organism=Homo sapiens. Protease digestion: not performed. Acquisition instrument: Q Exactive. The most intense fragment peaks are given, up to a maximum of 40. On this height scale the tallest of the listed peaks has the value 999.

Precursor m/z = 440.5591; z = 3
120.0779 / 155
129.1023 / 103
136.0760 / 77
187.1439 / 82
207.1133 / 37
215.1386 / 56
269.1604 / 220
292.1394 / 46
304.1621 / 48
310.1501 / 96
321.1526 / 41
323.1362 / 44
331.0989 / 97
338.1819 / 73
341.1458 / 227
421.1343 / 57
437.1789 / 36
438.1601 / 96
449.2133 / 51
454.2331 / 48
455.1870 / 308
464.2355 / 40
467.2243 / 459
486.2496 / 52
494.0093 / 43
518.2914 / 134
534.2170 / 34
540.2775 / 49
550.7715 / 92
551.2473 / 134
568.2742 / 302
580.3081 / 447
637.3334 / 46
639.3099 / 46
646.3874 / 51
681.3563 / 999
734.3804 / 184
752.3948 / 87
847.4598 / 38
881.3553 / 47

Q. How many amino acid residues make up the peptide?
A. The peptide is 11 residues long.

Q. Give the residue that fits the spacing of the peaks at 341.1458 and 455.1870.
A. The residue matching the gap of 114.0412 is asparagine (N), residue mass 114.0429.

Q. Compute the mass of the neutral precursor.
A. Multiplying (m/z − 1.00728) by 3 gives a neutral mass of 1318.655 Da.

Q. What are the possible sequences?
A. NPENLATLERY, confident, 99%

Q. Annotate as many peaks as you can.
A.
338.1819 y2+
467.2243 y3+
580.3081 y4+
681.3563 y5+
752.3948 y6+
341.1458 b3+
455.1870 b4+
568.2742 b5+
639.3099 b6+
321.1526 y2-NH3+
449.2133 y3-H2O+
734.3804 y6-H2O+
847.4598 y7-H2O+
323.1362 b3-H2O+
437.1789 b4-H2O+
438.1601 b4-NH3+
551.2473 b5-NH3+
540.2775 a5+
187.1439 int TL-CO
215.1386 int TL
454.2331 int PENL
136.0760 imm. Y

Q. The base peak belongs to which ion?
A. The peak at m/z 681.3563 comes from y5+, that is, the last 5 residues (TLERY), charge 1+.

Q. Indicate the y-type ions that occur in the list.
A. y2, y3, y4, y5 and y6.